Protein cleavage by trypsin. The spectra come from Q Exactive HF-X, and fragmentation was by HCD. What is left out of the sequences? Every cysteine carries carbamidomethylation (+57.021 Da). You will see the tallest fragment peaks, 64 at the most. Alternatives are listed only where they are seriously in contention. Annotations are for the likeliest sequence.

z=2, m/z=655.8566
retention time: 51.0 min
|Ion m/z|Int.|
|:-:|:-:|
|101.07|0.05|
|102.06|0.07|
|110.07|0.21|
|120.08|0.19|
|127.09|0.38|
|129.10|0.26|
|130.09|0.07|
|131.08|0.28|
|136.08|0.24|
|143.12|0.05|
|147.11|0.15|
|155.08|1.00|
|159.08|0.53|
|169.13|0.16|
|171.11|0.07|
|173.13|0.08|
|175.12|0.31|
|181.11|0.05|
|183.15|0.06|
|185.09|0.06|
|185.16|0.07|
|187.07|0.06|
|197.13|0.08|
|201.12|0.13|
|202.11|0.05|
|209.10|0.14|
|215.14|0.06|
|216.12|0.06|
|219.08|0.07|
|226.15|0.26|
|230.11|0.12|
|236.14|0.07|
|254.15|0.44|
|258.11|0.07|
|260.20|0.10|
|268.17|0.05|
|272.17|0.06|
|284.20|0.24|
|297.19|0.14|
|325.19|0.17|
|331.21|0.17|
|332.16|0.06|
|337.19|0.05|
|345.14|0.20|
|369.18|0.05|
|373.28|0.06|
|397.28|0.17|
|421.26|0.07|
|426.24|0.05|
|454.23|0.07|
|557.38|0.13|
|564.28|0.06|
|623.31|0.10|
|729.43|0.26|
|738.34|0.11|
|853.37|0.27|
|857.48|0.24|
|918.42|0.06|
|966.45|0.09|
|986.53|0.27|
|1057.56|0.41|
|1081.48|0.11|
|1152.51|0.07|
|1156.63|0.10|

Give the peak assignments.
175.12 y_1 | 331.21 y_3 | 557.38 y_5 | 729.43 y_7 | 857.48 y_8 | 986.53 y_9 | 1057.56 y_10 | 1156.63 y_11 | 155.08 b_2 | 254.15 b_3 | 325.19 b_4 | 454.23 b_5 | 236.14 b_3-H2O | 564.28 b_6-H2O | 127.09 a_2 | 226.15 a_3 | 297.19 a_4 | 426.24 a_5 | 143.12 int. VA-CO | 169.13 int. PV-CO | 171.11 int. VA | 197.13 int. PV | 230.11 int. EQ-CO | 258.11 int. EQ | 268.17 int. PVA | 284.20 int. LIG | 101.07 immonium Q | 102.06 immonium E

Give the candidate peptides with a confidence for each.
GPVAEQGDLIGVR
ID confidence: 0.99